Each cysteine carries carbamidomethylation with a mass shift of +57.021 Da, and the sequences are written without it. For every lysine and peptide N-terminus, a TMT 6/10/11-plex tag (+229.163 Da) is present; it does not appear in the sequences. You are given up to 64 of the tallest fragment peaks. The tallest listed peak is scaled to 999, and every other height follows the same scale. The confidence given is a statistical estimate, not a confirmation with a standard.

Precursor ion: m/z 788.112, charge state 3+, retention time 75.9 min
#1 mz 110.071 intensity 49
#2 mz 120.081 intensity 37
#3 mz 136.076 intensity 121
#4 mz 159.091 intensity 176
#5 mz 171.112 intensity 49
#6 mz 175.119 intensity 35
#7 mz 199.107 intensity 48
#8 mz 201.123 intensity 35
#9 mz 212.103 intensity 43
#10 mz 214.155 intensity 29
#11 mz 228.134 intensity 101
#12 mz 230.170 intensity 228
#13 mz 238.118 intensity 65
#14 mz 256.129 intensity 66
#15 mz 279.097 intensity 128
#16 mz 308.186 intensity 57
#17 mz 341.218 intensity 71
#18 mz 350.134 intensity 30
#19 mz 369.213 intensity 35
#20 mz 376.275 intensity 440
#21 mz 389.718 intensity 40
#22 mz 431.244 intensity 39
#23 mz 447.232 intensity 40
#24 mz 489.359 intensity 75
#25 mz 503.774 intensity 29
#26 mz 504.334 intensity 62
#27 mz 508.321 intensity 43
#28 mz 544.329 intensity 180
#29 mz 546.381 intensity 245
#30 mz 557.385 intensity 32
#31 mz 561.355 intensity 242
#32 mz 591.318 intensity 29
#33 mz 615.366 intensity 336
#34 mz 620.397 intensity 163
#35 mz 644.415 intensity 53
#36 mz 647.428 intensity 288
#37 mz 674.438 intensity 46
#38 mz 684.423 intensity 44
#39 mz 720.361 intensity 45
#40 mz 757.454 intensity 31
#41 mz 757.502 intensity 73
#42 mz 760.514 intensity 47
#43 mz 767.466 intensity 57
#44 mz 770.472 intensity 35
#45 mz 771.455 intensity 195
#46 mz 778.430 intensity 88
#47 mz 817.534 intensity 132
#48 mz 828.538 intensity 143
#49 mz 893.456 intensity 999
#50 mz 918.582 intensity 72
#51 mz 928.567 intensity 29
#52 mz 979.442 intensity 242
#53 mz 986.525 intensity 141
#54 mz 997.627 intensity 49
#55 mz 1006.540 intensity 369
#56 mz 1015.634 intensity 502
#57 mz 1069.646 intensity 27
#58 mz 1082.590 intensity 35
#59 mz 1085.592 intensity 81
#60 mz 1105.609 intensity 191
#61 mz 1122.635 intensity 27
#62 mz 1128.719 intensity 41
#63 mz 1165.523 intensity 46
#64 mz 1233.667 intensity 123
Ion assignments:
y1 376.275
y3 620.397
y4 767.466
y7 1082.590
b3 557.385
b4 644.415
b5 757.502
b6 828.538
b9 1069.646
F immonium 120.081
cleaved tag 230.170
Call: TLISLAPGSPNPSMFPFK
ID confidence: 0.90
Share of listed intensity explained: 17%
Bond coverage: 9 of 17
Protein's organism: Mus musculus
Measured neutral mass: 2361.314 Da
Further peaks fit a co-eluting peptide: SNLAYDIVQLPTGLTGIK/3 at m/z 787.80, with b2 431.244, y2 489.359, b3 544.329, y3 546.381, b4 615.366, y4 647.428, y5 760.514, b5 778.430, y6 817.534, b6 893.456, y7 918.582, b7 1006.540, y8 1015.634, b8 1105.609, y9 1128.719, b9 1233.667

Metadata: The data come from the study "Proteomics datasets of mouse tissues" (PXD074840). Taxon: Mus musculus. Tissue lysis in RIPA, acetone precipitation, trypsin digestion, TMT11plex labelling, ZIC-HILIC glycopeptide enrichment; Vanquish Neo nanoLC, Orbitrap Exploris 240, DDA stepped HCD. The sample: strain: C57BL/6N; sex: male and female mixed in TMT set. Protein cleavage by trypsin. Recorded with HCD fragmentation (instrument: Orbitrap Exploris 240).